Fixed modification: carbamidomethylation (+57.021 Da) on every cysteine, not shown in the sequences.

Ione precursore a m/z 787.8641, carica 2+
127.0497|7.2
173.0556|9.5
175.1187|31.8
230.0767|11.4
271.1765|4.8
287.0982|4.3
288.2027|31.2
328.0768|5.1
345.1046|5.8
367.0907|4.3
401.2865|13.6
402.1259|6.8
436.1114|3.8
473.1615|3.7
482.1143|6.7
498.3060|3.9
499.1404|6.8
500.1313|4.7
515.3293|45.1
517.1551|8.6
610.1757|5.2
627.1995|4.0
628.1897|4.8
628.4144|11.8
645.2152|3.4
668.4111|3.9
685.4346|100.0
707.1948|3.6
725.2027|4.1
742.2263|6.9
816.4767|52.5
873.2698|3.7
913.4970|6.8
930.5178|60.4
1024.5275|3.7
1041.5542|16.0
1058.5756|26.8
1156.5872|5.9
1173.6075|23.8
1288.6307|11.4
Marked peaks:
mz,ion
175.12,y1
288.20,y2
401.29,y3
515.33,y4
628.41,y5
685.43,y6
816.48,y7
930.52,y8
1058.58,y9
1173.61,y10
1288.63,y11
173.06,b2
287.10,b3
402.13,b4
517.16,b5
645.22,b6
271.18,y2-NH3
498.31,y4-NH3
668.41,y6-NH3
913.50,y8-NH3
1041.55,y9-NH3
1156.59,y10-NH3
499.14,b5-H2O
627.20,b6-H2O
628.19,b6-NH3
742.23,b7-NH3
873.27,b8-NH3
230.08,int(DN)
345.10,int(DND)
473.16,int(NDDQ)
Hits:
1. GDNDDQNMGINILR | firm
Formula: C62H103N21O25S
Share of listed intensity explained: 92%
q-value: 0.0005
Protein: Chaperonin GroEL (groEL, Q5ZXP3)
Location: 430-443

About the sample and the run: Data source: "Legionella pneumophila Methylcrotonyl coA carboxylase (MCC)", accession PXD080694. Species in the dataset: Legionella pneumophila subsp. pneumophila and Legionella pneumophila subsp. pneumophila str. Philadelphia 1. Sample conditions: strain: Philadelphia 1 (ATCC 33152); extract: StrepXT affinity purification, SDS-PAGE gel band. Proteins were digested with trypsin. Data acquired on Orbitrap Exploris 240.